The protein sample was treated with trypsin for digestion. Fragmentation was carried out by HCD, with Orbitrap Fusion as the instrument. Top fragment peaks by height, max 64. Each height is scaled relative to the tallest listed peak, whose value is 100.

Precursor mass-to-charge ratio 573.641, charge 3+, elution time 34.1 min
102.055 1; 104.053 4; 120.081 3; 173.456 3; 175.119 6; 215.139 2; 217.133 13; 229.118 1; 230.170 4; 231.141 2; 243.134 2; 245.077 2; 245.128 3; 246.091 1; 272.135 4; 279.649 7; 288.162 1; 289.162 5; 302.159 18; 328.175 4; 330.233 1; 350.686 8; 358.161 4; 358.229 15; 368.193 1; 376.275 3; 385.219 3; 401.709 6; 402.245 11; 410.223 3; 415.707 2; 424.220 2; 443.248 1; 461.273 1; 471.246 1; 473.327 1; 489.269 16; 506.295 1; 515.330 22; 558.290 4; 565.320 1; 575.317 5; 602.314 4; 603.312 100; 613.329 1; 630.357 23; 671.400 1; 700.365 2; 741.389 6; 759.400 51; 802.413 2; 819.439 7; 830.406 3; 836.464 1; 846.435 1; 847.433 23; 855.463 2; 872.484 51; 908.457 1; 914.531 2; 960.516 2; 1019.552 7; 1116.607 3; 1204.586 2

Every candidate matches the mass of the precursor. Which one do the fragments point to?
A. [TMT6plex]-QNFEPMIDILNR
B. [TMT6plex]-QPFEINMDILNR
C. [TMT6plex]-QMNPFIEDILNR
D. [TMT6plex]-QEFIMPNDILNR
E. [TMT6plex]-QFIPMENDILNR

Select C ([TMT6plex]-QMNPFIEDILNR).

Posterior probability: 0.99
Matched peaks: 175.119 (y(1) +R); 289.162 (y(2) +N); 402.245 (y(3) +L); 515.330 (y(4) +I); 630.357 (y(5) +D); 759.400 (y(6) +E); 872.484 (y(7) +I); 1019.552 (y(8) +F); 1116.607 (y(9) +P); 358.229 (b(1) +[TMT6plex]-Q); 489.269 (b(2) +M); 603.312 (b(3) +N); 700.365 (b(4) +P); 847.433 (b(5) +F); 960.516 (b(6) +I); 1204.586 (b(8) +ED); 272.135 (y(2)-NH3); 385.219 (y(3)-NH3); 613.329 (y(5)-NH3); 741.389 (y(6)-H2O); 855.463 (y(7)-NH3); 830.406 (b(5)-NH3); 330.233 (a(1)); 461.273 (a(2)); 575.317 (a(3)); 819.439 (a(5)); 215.139 (int. IE-CO); 217.133 (int. PF-CO); 229.118 (int. DI); 243.134 (int. IE); 245.077 (int. ED); 245.128 (int. PF); 246.091 (int. MN); 358.161 (int. IED); 471.246 (int. IEDI); 102.055 (immonium E); 104.053 (immonium M); 120.081 (immonium F); 230.170 (cleaved tag)